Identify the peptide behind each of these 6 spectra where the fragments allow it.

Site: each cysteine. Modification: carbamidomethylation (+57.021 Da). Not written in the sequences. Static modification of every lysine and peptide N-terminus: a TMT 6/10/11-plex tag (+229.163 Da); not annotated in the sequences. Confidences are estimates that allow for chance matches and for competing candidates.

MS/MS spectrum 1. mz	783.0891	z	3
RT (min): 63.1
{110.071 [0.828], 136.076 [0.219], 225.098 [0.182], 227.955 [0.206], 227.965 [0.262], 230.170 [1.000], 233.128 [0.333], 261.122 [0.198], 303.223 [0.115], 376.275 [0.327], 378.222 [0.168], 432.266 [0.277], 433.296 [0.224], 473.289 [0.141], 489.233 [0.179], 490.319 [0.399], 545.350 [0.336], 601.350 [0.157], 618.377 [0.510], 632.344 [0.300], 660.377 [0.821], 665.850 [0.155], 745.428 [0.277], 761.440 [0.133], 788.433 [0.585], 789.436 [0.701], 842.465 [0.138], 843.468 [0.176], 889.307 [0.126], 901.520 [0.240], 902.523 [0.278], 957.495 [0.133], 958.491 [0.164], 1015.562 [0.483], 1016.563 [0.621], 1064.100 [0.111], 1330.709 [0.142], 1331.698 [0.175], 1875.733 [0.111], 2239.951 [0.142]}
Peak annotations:
230.170	cleaved tag
110.071	imm H
660.377	b4
789.436	b5 iso1
1016.563	b7 iso1
788.433	b5
618.377	y3
1015.562	b7
490.319	y2
545.350	b3
233.128	int PY-CO
376.275	y1
902.523	b6 iso1
432.266	b2
901.520	b6
136.076	imm Y
261.122	int PY
225.098	int SH
489.233	int PYLD
843.468	y5 iso1
378.222	y4^2
958.491	y6 iso1
601.350	y3-NH3
665.850	y9^2
473.289	y2-NH3
842.465	y5
957.495	y6
303.223	a1
Possible sequences: {"TTIDQLNPYLDSHQNK picked at isotope +2": 0.98}
Calculated monoisotopic mass: 2344.2429 Da
Taxon: Drosophila melanogaster

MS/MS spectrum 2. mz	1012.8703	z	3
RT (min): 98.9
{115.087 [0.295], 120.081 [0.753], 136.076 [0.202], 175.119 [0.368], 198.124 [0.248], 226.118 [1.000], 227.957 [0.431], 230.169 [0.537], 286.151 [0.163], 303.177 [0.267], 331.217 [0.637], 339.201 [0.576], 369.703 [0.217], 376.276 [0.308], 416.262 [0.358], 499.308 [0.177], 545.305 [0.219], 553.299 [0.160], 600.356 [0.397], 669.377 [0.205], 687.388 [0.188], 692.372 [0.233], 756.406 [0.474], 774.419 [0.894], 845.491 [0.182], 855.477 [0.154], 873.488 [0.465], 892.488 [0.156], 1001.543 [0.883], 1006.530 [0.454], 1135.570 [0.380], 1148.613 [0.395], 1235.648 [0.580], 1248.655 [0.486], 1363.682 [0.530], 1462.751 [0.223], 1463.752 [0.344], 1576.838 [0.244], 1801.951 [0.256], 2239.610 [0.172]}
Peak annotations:
226.118	int PQ
774.419	b6
1001.543	b8
120.081	imm F
331.217	b1
1235.648	b10
339.201	int PQL
230.169	cleaved tag
1363.682	y11
1248.655	y10
756.406	b6-H2O
873.488	b7
1006.530	y8
600.356	b4
1148.613	b9
1135.570	y9
175.119	y1
416.262	y3
1463.752	y12 iso1
303.177	y2
198.124	int PQ-CO
692.372	y5
1462.751	y12
545.305	y4
669.377	b5-H2O
687.388	b5
845.491	a7
499.308	b3
286.151	y2-NH3
553.299	int PQLVD
892.488	y7
855.477	b7-H2O
Possible sequences: {"TPATSSVQFSPQLVDIENSIFEIQR picked at isotope +1": 0.99}
Calculated monoisotopic mass: 3034.5814 Da

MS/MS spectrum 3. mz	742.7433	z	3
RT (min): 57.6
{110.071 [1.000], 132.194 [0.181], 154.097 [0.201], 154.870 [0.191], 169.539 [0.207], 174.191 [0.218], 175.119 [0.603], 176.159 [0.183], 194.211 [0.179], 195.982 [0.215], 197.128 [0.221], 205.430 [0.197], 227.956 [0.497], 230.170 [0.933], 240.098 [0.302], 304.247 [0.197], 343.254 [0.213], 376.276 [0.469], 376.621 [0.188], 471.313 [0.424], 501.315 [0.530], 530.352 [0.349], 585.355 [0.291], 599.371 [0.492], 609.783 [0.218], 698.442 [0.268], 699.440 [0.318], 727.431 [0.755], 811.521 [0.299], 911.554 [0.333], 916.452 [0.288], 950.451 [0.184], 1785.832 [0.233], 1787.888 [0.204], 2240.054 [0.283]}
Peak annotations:
110.071	imm H
230.170	cleaved tag
727.431	b4
175.119	y1
501.315	y4
599.371	b3
471.313	b2
911.554	b6
699.440	a4
343.254	b1
Possible sequences: {"IQQQIAAQQAYHDNLVR picked at isotope +1": 0.90}
Calculated monoisotopic mass: 2224.1916 Da
Taxon: Drosophila melanogaster

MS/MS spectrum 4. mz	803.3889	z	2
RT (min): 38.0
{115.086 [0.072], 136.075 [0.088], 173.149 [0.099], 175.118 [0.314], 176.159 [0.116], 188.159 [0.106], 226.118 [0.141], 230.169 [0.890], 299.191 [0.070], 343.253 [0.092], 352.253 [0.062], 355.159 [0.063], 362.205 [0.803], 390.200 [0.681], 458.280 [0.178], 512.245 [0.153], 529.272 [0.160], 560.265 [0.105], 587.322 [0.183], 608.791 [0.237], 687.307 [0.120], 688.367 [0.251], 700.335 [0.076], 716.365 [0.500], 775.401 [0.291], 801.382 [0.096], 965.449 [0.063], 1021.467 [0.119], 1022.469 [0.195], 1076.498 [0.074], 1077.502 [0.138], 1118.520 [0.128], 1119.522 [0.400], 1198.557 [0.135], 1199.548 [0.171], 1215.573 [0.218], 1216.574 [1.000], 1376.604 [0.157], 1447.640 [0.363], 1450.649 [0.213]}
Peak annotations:
1216.574	y11 iso1
230.169	cleaved tag
362.205	a1
390.200	b1
1119.522	y10 iso1
175.118	y1
1215.573	y11
1022.469	y9 iso1
529.272	y4
512.245	y4-NH3
1077.502	b8 iso1
1118.520	y10
1021.467	y9
801.382	y7
136.075	imm Y
700.335	y6
1076.498	b8
355.159	int PQE
Possible sequences: {"CPPGYTGNPQER picked at isotope +1": 0.99}
Calculated monoisotopic mass: 1603.7616 Da
Taxon: Drosophila melanogaster

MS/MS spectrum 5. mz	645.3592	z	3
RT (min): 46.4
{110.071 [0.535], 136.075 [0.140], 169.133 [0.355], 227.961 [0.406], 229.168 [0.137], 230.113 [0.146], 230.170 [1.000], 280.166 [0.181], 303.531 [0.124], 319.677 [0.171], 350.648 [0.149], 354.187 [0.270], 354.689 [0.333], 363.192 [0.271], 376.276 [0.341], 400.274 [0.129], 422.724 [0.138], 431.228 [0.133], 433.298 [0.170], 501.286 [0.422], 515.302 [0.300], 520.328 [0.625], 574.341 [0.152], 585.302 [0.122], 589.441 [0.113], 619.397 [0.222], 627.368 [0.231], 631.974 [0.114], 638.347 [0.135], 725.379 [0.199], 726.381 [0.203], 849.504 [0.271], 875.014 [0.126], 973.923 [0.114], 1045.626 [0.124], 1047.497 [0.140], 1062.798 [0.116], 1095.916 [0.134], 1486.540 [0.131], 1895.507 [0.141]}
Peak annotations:
230.170	cleaved tag
520.328	y3
110.071	imm H
501.286	b3
376.276	y1
354.689	b5-H2O^2 iso1
363.192	b5^2
354.187	b5-H2O^2
619.397	y4
726.381	b5 iso1
725.379	b5
319.677	b4^2
433.298	y2
136.075	imm Y
638.347	b4
Possible sequences: {"AAEHSYPVTQVSGK picked at isotope +2": 0.98}
Calculated monoisotopic mass: 1931.0518 Da

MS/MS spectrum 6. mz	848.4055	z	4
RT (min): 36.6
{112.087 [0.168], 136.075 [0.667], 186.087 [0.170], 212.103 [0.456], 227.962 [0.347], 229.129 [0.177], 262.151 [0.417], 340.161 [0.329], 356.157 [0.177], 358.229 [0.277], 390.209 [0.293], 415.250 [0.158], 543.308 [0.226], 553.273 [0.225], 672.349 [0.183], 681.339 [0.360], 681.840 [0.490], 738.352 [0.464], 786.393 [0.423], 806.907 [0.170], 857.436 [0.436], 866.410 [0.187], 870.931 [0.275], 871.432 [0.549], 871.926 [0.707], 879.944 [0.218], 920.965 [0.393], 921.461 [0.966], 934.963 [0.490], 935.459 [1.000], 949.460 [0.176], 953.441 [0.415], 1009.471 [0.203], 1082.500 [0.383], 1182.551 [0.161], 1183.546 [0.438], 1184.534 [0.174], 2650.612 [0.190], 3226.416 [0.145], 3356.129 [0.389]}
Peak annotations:
935.459	b15^2 iso1
921.461	a7
871.926	b14^2 iso2
136.075	imm Y
871.432	b14^2 iso1
934.963	b15^2
738.352	y6
212.103	int PN
786.393	b6
262.151	y2
953.441	y8
340.161	int QPN
390.209	y3
358.229	b1
870.931	b14^2
543.308	b3
553.273	y4
866.410	y7
672.349	b4
949.460	b7
806.907	b13^2
186.087	int GQ
112.087	imm R-NH3
415.250	b2
Possible sequences: {"QGQEGGYQQRPPGQQPNQTQ[Deamidated]SQGQYQSR": 0.45, "QGQEGGYQQRPPGQQPNQ[Deamidated]TQSQGQYQSR": 0.15, "QGQEGGYQQRPPGQQPN[Deamidated]QTQSQGQYQSR": 0.15, "QGQEGGYQQRPPGQQ[Deamidated]PNQTQSQGQYQSR": 0.10, "other": 0.15}
Same sequence; the site is what is uncertain.
Taxon: Drosophila melanogaster

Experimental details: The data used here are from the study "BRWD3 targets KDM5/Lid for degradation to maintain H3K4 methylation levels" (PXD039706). The material is from Drosophila melanogaster. Experimental condition: material: embryos; time: 18-24 h after egg laying; extract: anti-HA immunoprecipitation; mixed conditions: BRWD3-HA IP and Oregon-R control IP, 3 replicates each. The digesting enzyme was trypsin. MS instrument: Orbitrap Fusion | fragmentation: HCD.